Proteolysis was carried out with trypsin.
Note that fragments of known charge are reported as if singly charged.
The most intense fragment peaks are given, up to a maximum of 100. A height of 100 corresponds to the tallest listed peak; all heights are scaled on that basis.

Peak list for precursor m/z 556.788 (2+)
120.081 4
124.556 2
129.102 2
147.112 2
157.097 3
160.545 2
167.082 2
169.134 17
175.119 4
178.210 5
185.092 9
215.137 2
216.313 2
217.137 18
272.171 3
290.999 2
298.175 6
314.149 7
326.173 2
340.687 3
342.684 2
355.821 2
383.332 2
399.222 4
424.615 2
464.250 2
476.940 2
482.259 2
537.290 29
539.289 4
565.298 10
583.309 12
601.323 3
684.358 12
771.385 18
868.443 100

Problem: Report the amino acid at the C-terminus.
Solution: Residue: arginine (R).

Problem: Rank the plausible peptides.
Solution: LMPSFPQHR
Estimated confidence: secure, 98%

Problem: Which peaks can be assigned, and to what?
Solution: immonium F = 120.081, internal PS-CO = 157.097, internal PS-H2O = 167.082, y1 = 175.119, internal PS = 185.092, a2 = 217.137, y5^2+ = 342.684, y4 = 537.290, y5 = 684.358, y6 = 771.385, y7 = 868.443

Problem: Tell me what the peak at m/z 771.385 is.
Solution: m/z 771.385, ion y6, the last 6 residues (SFPQHR), charge 1+.